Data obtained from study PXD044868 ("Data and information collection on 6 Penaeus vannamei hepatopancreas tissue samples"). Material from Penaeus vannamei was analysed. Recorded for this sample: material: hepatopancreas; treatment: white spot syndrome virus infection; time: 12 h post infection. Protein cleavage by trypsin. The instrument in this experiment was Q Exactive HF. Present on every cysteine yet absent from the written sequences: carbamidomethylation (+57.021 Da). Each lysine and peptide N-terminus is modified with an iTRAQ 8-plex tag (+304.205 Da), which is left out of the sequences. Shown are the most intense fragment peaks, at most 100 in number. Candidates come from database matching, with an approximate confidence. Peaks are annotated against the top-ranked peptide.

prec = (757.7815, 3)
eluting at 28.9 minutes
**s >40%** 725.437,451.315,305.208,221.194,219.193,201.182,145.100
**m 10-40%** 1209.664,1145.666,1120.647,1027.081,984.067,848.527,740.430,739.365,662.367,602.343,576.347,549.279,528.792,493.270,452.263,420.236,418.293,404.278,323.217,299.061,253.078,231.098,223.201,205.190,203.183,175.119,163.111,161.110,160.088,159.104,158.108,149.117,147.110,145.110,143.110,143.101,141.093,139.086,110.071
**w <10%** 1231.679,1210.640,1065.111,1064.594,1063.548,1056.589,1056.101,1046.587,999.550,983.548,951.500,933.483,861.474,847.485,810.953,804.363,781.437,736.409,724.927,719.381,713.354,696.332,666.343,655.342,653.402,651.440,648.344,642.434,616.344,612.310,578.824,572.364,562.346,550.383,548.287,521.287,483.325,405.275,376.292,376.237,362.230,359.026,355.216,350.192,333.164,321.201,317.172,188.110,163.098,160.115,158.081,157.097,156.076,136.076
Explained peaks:
b1	420.236
y1	451.315
a2	521.287
b2	549.279
y2	550.383
b5++	576.347
b3	662.367
b4	719.381
b10++	810.953
b11++	861.474
y8	1120.647
Hits:
1. DEIGKPESGVTVK	90%
Calculated mass: 2270.3250 Da; Precursor error: -1.0 ppm; Cleavages seen: 8 of 12; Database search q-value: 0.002; Neutral mass: 2270.323 Da